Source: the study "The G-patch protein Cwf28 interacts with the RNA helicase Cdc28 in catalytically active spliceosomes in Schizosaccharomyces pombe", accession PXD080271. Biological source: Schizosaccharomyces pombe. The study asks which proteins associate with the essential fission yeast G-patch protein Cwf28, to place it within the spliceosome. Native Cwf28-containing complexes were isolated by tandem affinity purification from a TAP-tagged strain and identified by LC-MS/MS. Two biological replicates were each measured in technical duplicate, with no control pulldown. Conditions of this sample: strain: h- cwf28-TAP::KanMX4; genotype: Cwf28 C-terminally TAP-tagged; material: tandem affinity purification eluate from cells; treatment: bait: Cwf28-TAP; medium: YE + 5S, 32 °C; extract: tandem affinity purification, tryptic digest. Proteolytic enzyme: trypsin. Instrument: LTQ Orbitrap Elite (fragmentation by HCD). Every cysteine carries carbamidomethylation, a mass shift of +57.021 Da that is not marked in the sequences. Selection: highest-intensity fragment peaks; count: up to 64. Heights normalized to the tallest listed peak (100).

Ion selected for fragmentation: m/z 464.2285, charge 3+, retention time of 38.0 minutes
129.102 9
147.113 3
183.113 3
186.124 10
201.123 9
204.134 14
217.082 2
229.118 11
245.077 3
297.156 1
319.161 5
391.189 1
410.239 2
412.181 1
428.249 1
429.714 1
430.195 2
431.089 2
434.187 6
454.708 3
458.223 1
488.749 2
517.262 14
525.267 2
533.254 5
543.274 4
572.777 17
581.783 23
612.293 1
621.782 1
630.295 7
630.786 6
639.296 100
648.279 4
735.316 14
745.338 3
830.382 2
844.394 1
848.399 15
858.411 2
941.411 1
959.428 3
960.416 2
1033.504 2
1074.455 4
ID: IDEGKLSDVDDGK
Probability correct: 99%
Molecular formula: C57H95N15O25
Monoisotopic mass: 1389.6624 Da
Error: +0.9 ppm
Explained intensity: 91%
Backbone bonds with an ion: 12 of 12
From protein: Elongator complex protein 1 (elp1, O59704)
Taxon: Schizosaccharomyces pombe
Measured neutral mass: 1389.664 Da
Identified fragments:
m/z 639.30: y12++
m/z 581.78: y11++
m/z 572.78: y11-H2O++
m/z 848.40: y8
m/z 735.32: y7
m/z 517.26: y10++
m/z 204.13: y2
m/z 229.12: b2
m/z 186.12: y2-H2O
m/z 201.12: a2
m/z 129.10: y1-H2O
m/z 630.30: y12-H2O++
m/z 630.79: y12-NH3++
m/z 434.19: y4
m/z 319.16: y3
m/z 533.25: y5
m/z 648.28: y6
m/z 543.27: b5
m/z 245.08: int(DE)
m/z 147.11: y1
m/z 488.75: y9++
m/z 1033.50: y10
m/z 858.41: b8
m/z 830.38: y8-H2O
m/z 525.27: b5-H2O
m/z 430.20: int(DEGK)
m/z 217.08: int(DE-CO)
m/z 428.25: int(EGKL)
m/z 458.22: p-H2O+++
m/z 429.71: b8++